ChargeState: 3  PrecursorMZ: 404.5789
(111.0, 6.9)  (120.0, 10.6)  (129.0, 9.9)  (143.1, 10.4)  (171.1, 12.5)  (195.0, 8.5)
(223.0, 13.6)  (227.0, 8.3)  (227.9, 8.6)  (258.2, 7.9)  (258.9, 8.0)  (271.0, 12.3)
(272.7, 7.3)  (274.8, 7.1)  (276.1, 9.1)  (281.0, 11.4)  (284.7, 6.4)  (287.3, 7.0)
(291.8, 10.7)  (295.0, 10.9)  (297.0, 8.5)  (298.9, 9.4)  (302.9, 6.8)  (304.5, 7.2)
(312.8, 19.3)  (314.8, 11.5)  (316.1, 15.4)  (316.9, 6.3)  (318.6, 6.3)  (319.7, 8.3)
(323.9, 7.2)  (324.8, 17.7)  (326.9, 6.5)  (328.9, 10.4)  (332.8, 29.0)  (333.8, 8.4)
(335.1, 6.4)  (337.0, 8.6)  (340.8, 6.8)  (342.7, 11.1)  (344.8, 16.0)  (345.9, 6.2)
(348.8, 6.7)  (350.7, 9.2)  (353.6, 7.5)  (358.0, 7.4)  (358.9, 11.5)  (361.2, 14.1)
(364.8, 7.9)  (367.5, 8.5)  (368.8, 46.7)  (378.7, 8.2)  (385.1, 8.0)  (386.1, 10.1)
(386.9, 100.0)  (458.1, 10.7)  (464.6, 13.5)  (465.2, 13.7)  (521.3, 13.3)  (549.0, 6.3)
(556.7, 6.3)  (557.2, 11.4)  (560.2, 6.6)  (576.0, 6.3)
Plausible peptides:
  VALGVLVDRGGR, probability 0.99
Chemical formula: C52H94N18O15
Error: +0.2 ppm
Backbone bonds with an ion: 3 of 11
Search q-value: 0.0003
Source protein: Bifunctional pyr operon transcriptional regulator/uracil phosphoribosyltransferase PyrR (pyrR, Q0K7N1)
Residues the ladder does not order: V1-A2, L3-V5, L6-V7, D8-R12
Assignments: 560.2 is y5; 386.9 is y7++ +LV; 521.3 is y10++ +LGV; 171.1 is b2 +VA; 326.9 is b7++; 143.1 is a2

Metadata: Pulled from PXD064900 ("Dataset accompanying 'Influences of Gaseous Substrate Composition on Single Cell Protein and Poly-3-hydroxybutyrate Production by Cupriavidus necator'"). Sample from Cupriavidus necator H16. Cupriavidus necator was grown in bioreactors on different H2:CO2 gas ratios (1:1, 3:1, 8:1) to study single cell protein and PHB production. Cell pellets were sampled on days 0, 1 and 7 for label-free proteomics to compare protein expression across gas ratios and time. Sample details: strain: H16 (ATCC 17699); material: cell pellet; medium: defined minimal medium DSM 55 modified. Protease: trypsin. Acquisition instrument: Orbitrap Fusion Lumos. Expect fragment mass errors of up to 0.5 m/z.